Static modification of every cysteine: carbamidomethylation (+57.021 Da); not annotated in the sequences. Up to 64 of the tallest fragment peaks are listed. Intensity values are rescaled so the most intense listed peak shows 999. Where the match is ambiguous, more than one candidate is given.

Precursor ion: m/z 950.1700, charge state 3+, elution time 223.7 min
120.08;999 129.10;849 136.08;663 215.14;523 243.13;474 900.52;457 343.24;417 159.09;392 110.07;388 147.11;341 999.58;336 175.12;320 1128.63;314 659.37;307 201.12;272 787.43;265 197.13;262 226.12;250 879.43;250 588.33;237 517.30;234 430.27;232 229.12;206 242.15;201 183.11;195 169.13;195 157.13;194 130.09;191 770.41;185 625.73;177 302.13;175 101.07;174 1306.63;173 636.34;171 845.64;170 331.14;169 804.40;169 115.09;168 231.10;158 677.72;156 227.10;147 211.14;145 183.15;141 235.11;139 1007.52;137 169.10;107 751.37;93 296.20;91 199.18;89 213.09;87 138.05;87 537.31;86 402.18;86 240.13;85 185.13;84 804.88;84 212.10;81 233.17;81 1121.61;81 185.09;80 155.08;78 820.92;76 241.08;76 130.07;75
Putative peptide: ELVEALRQM[Oxidation]GYTEAIEVIQAASSPVK
How sure: 0.90
Formula: C124H206N32O42S | Error: +6.8 ppm | Intensity explained: 47% | Cleavages seen: 13 of 25 | Source protein: Nuclear factor NF-kappa-B p105 subunit (NFKB1, P19838) | Precursor neutral mass: 2847.488 Da
Interpreted peaks: 101.07 [imm Q], 129.10 [y1-H2O], 130.09 [y1-NH3], 136.08 [imm Y], 147.11 [y1], 215.14 [a2], 243.13 [b2], 302.13 [internal TEA], 343.24 [y3], 430.27 [y4], 517.30 [y5], 588.33 [y6], 659.37 [y7], 770.41 [y8-NH3], 787.43 [y8], 804.40 [b14++], 900.52 [y9], 999.58 [y10], 1128.63 [y11], 1306.63 [b11]

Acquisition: The sample was obtained from Homo sapiens. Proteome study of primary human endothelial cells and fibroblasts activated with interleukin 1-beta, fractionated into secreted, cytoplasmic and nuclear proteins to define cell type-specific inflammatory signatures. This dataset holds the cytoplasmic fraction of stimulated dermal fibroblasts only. The sample: material: primary fibroblasts; treatment: interleukin 1-beta; extract: cytoplasmic fraction; method: Q Exactive, data-dependent, label-free. Cleaved with trypsin. The fragments were produced by HCD.